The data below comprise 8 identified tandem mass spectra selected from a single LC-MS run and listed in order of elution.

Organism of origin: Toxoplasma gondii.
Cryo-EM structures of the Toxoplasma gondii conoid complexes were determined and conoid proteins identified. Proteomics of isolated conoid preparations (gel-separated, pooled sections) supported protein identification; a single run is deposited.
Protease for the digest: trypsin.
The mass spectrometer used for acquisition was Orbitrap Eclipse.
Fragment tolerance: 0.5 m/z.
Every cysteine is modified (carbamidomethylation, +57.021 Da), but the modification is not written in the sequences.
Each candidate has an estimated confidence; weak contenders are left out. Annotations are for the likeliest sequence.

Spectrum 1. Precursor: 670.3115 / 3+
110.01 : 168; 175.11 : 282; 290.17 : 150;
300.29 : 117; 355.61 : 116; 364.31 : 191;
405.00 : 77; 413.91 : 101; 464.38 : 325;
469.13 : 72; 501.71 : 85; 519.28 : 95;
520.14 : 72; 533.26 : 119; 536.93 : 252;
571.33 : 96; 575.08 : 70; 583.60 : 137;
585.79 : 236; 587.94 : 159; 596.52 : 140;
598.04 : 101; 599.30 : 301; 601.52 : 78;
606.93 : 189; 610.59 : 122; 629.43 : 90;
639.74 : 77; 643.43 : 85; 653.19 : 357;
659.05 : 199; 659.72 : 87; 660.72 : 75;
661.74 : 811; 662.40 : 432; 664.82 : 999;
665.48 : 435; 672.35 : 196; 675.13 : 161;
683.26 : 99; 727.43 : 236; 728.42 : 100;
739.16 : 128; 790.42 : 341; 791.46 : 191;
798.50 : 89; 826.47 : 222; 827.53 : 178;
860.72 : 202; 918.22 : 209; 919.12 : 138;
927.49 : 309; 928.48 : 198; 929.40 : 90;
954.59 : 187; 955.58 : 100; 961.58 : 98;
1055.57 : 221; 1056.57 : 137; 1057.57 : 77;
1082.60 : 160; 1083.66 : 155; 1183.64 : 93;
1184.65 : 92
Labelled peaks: 175.11 is y1 +R, 290.17 is y2 +D, 533.26 is y4 +NE, 790.42 is y6 +EQ, 927.49 is y7 +H, 464.38 is y7(2+), 1055.57 is y8 +Q, 1183.64 is y9 +Q, 599.30 is b5, 300.29 is b5(2+), 727.43 is b6 +Q, 364.31 is b6(2+), 826.47 is b7 +V, 413.91 is b7(2+), 954.59 is b8 +Q, 1082.60 is b9 +Q, 610.59 is b10(2+) +H, 675.13 is b11(2+) +E, 739.16 is b12(2+) +Q, 860.72 is b14(2+) +NE, 918.22 is b15(2+) +D, 519.28 is y8-H2O(2+), 601.52 is b10-H2O(2+), 571.33 is a5, 798.50 is a7, 110.01 is imm. H, 728.42 is b6+i, 791.46 is y6+i, 928.48 is y7+i, 955.58 is b8+i, 1056.57 is y8+i
Shortlist:
1) GREQQQVQQHEQNEDR [0.99]
Precursor error: +1.0 ppm

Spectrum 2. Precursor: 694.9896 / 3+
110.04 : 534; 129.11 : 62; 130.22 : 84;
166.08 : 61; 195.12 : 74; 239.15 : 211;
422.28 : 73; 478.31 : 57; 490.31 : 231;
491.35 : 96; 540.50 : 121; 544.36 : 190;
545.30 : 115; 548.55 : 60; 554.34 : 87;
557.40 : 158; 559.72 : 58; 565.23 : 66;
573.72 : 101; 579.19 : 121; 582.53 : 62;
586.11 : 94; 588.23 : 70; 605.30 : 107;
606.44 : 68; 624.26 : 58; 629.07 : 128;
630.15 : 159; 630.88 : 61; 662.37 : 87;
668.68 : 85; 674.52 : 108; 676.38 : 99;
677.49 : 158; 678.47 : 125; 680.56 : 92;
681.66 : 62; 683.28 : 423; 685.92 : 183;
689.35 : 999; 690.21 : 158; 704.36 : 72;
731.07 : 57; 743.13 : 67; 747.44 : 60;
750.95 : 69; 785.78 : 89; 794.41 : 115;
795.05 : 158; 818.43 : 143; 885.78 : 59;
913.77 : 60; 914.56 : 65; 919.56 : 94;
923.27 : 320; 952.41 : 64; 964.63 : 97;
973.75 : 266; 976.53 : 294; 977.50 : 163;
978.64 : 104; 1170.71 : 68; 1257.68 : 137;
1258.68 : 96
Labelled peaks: 490.31 is y4, 605.30 is y5 +D, 704.36 is y6 +V, 818.43 is y7 +N, 919.56 is y8 +T, 976.53 is y9 +G, 557.40 is y10(2+) +H, 1170.71 is y11 +G, 586.11 is y11(2+), 1257.68 is y12 +S, 750.95 is y15(2+) +GSV, 794.41 is y16(2+) +S, 923.27 is y19(2+) +GSI, 973.75 is y20(2+) +T, 239.15 is b2 +HT, 554.34 is b12(2+), 588.23 is y5-NH3, 548.55 is y10-H2O(2+), 964.63 is y20-H2O(2+), 478.31 is b5-H2O, 952.41 is b11-H2O, 624.26 is b14-H2O(2+), 731.07 is b16-H2O(2+), 689.35 is prec-H2O(3+), 110.04 is imm. H, 491.35 is y4+i, 977.50 is y9+i, 1258.68 is y12+i
Shortlist:
1) HTGSISGSVSGHGTNVDSNNR [0.99]
Precursor error: -0.2 ppm

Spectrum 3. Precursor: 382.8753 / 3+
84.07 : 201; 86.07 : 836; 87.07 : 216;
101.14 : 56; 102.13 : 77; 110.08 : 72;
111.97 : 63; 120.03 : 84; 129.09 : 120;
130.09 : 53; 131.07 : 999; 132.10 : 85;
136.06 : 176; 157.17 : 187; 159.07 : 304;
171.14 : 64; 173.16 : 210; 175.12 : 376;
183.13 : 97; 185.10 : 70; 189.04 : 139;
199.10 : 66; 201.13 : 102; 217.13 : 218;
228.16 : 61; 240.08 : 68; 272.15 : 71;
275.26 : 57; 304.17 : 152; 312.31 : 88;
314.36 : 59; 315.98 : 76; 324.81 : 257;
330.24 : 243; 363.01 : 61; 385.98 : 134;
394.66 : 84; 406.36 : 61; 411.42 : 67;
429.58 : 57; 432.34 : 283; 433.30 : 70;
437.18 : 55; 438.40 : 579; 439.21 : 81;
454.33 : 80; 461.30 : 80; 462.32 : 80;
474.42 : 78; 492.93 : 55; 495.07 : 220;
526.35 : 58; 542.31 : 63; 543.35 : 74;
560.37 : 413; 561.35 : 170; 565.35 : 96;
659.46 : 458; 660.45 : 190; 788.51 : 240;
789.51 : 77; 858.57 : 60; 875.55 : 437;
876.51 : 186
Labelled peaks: 175.12 is y1 +R, 304.17 is y2 +E, 432.34 is y3 +K, 560.37 is y4 +Q, 659.46 is y5 +V, 788.51 is y6 +E, 394.66 is y6(2+), 875.55 is y7 +S, 438.40 is y7(2+), 495.07 is y8(2+) +L, 159.07 is b2 +SA, 272.15 is b3 +L, 157.17 is y1-H2O, 542.31 is y4-H2O, 543.35 is y4-NH3, 385.98 is y6-H2O(2+), 131.07 is a2, 330.24 is y5(2+) or y8(3+), 86.07 is imm. L/I, 433.30 is y3+i, 561.35 is y4+i, 660.45 is y5+i, 789.51 is y6+i, 876.51 is y7+i
Shortlist:
1) SALSEVQKER [0.99]
Precursor error: +0.0 ppm

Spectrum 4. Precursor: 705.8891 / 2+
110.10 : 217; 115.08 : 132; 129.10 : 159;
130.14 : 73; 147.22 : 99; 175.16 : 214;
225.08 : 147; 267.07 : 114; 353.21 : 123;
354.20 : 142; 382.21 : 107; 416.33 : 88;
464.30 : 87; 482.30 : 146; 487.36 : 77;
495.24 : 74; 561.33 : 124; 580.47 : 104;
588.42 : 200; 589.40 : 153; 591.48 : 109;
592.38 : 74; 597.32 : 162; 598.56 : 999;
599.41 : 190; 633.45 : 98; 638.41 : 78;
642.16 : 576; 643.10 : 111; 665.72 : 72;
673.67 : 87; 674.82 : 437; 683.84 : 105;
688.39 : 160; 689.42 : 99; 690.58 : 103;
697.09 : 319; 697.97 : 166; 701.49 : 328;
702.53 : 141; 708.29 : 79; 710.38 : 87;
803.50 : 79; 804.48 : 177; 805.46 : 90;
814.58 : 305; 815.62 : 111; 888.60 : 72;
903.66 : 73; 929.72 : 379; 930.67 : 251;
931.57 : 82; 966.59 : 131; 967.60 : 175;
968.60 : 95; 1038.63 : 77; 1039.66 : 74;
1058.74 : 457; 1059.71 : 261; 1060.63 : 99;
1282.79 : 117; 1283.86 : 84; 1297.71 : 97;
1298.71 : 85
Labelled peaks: 175.16 is y1 +R, 416.33 is y3 +IQ, 487.36 is y4 +A, 588.42 is y5 +T, 701.49 is y6 +L, 814.58 is y7 +I, 929.72 is y8 +D, 1058.74 is y9 +E, 598.56 is y10(2+) +H, 1282.79 is y11 +S, 642.16 is y11(2+), 353.21 is b3 +KSH, 482.30 is b4 +E, 597.32 is b5 +D, 710.38 is b6 +I, 464.30 is b4-H2O, 967.60 is a9, 697.09 is prec-H2O(2+), 110.10 is imm. H, 702.53 is y6+i, 815.62 is y7+i, 930.67 is y8+i, 1059.71 is y9+i, 1283.86 is y11+i
Shortlist:
1) KSHEDILTAIQR [0.99]
Precursor error: +0.7 ppm

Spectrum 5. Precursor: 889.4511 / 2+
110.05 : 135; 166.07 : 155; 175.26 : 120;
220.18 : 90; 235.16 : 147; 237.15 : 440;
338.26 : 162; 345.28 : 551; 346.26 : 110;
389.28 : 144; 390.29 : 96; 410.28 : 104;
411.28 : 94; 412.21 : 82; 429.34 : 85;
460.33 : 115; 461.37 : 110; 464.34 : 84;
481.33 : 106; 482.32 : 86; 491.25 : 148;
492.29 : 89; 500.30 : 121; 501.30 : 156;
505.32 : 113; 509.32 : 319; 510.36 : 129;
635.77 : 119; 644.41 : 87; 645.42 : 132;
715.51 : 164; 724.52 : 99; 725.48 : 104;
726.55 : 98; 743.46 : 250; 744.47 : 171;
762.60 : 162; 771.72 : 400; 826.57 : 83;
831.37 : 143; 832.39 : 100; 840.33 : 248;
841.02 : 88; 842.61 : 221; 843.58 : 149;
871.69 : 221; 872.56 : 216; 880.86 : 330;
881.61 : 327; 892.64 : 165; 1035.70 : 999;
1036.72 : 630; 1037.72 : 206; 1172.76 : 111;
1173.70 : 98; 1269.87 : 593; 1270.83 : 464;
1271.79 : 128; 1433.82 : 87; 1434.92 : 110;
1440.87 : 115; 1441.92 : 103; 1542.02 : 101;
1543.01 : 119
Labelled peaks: 175.26 is y1 +R, 345.28 is y3 +IG, 460.33 is y4 +D, 724.52 is y6 +TY, 1035.70 is y9 +PTL, 1172.76 is y10 +H, 1269.87 is y11 +P, 1440.87 is y13 +GN, 771.72 is y14(2+) +T, 237.15 is b2 +VH, 338.26 is b3 +T, 509.32 is b5 +GN, 743.46 is b7 +PH, 1433.82 is b13, 762.60 is y14-H2O(2+), 220.18 is b2-NH3, 491.25 is b5-H2O, 725.48 is b7-H2O, 481.33 is a5, 715.51 is a7, 880.86 is prec-H2O(2+), 110.05 is imm. H, 510.36 is b5+i, 1036.72 is y9+i, 1173.70 is y10+i, 1270.83 is y11+i, 1441.92 is y13+i
Shortlist:
1) VHTGNPHPTLTYDIGR [0.99]
Precursor error: -1.7 ppm

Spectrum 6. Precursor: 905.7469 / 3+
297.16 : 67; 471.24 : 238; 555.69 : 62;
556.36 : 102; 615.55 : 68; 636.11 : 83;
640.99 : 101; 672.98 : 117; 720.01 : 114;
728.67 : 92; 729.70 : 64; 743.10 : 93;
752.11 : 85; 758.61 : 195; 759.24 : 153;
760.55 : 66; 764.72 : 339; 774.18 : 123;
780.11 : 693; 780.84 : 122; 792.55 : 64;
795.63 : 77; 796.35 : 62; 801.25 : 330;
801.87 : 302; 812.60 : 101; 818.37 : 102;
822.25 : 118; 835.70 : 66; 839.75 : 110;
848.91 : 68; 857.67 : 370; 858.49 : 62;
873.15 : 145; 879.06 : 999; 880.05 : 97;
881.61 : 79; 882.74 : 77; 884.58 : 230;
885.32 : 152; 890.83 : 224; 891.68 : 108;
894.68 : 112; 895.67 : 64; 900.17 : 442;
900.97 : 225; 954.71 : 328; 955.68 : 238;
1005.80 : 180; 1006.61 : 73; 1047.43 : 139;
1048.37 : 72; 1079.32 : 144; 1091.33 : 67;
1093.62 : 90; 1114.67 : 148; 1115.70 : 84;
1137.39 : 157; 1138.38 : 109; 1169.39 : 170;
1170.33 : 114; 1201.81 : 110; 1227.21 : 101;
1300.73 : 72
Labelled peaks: 555.69 is y10(2+), 636.11 is y11(2+) +C, 764.72 is y14(2+) +ASV, 822.25 is y15(2+) +D, 890.83 is y16(2+) +H, 954.71 is y17(2+) +E, 1005.80 is y18(2+) +T, 801.25 is y21(3+) +PM(ox)M(ox), 839.75 is y22(3+) +D, 796.35 is y7-NH3, 1093.62 is y10-NH3, 881.61 is y16-H2O(2+), 297.16 is b3-H2O, 720.01 is y19(3+) or y13-H2O(2+), 1079.32 is y19(2+) or b20(2+), 900.17 is prec-H2O(3+)
Shortlist:
1) QADPM(ox)M(ox)TEHDASVCPSLTGPLNRR [0.90]
Precursor error: -0.8 ppm

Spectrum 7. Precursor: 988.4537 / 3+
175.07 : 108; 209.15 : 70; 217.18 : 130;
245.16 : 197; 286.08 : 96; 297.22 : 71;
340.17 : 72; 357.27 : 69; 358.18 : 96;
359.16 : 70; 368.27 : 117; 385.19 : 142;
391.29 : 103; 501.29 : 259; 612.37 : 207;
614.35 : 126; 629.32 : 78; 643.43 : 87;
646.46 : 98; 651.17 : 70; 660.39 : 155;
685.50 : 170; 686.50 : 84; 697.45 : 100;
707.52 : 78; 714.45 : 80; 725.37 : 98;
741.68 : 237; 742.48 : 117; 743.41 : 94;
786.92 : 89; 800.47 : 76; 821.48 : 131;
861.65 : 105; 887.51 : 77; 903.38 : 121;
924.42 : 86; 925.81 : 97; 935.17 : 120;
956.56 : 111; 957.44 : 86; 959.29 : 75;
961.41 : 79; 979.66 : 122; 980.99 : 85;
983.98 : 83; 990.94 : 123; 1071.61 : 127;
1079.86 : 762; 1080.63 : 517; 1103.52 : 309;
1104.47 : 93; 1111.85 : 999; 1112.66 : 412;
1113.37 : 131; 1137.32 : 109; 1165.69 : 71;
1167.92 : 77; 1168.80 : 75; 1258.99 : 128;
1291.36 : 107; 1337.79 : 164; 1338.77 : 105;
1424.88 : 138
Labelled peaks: 175.07 is y1 +R, 501.29 is y5, 614.35 is y6 +L, 685.50 is y7 +A, 800.47 is y8 +D, 887.51 is y9 +S, 1103.52 is y11 +SE, 1337.79 is y13 +PH, 935.17 is y17(2+), 1111.85 is y20(2+) +PQQ, 741.68 is y20(3+), 1167.92 is y21(2+) +I, 385.19 is b5, 629.32 is b7 +PF, 245.16 is y2-NH3, 725.37 is b8-NH3, 821.48 is b9-H2O, 357.27 is a5, 714.45 is a8, 686.50 is y7+i, 1104.47 is y11+i, 1338.77 is y13+i
Shortlist:
1) VGGGNPFIPQQCHM(ox)SPHSESDALPAASR [0.90]
Precursor error: -1.9 ppm

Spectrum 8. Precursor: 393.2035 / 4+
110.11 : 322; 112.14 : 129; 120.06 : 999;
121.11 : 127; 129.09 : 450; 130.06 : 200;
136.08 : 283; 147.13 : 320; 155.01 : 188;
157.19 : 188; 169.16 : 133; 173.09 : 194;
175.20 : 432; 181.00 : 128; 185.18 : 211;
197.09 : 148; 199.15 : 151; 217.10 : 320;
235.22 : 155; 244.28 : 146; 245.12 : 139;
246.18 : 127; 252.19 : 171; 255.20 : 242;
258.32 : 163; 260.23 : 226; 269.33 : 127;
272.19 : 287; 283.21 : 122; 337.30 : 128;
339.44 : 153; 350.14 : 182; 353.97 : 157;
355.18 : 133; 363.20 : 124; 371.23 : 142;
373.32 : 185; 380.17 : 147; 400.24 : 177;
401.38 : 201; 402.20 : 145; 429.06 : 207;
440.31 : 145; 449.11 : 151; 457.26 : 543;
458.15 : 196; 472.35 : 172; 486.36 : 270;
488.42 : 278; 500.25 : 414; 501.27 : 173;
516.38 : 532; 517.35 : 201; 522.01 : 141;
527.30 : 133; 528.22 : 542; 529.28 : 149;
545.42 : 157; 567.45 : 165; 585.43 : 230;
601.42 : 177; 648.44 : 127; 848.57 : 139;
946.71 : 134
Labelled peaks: 175.20 is y1 +R, 272.19 is y2 +P, 516.38 is y4 +PF, 848.57 is y7 +GQF, 522.01 is y9(2+) +PP, 400.24 is b4, 457.26 is b5 +G, 157.19 is y1-H2O, 255.20 is y2-NH3, 567.45 is b12-H2O(2+), 129.09 is a1, 500.25 is a6, 528.22 is b6 or b11(2+), 120.06 is imm. F, 458.15 is b5+i, 517.35 is y4+i
Shortlist:
1) RGEGGAPPGQFPFPR [0.99]
Precursor error: +0.1 ppm